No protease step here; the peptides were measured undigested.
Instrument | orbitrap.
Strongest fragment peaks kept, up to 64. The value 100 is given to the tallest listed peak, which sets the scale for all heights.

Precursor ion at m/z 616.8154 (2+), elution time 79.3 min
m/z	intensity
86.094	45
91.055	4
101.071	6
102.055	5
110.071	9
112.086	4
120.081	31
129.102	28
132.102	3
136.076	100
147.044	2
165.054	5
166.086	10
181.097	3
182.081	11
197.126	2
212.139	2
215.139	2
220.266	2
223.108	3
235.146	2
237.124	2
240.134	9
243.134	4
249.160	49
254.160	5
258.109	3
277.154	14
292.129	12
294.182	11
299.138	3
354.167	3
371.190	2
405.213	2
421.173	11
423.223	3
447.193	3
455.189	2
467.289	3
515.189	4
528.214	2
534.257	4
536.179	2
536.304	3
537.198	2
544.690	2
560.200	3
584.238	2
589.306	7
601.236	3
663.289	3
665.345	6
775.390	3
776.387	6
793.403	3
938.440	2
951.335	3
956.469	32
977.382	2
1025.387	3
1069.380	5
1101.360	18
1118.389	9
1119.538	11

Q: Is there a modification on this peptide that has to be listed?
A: None.

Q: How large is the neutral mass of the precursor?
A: A neutral mass of 1231.616 Da follows from (m/z − 1.00728) × 2.

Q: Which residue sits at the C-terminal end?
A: F, that is, phenylalanine.

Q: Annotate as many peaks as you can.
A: y1 (166.086) | y2 (294.182) | y3 (423.223) | y4 (536.304) | y5 (665.345) | y6 (793.403) | y7 (956.469) | y8 (1119.538) | b2 (277.154) | y3-H2O (405.213) | y6-H2O (775.390) | y6-NH3 (776.387) | a2 (249.160) | int(EL-CO) (215.139) | int(EL) (243.134) | int(QE) (258.109) | int(YQ) (292.129) | int(QEL) (371.190) | int(YQE) (421.173) | int(YYQ) (455.189) | int(YQEL) (534.257) | imm. L/I (86.094) | imm. Q (101.071) | imm. E (102.055) | imm. F (120.081) | imm. Y (136.076)

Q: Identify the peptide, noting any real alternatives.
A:
* IYYQELEKF (confidence 99%)

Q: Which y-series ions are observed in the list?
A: y1, y2, y3, y4, y5, y6, y7 and y8.

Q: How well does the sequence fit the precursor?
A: Referenced to the computed m/z of 616.8135, the error is +3.0 ppm.

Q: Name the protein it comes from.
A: Cytoplasmic dynein 2 heavy chain 1 (DYNC2H1, Q8NCM8), residues 1046 to 1054.

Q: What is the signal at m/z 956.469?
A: At m/z 956.469: y7, corresponding to the last 7 residues (YQELEKF), charge 1+.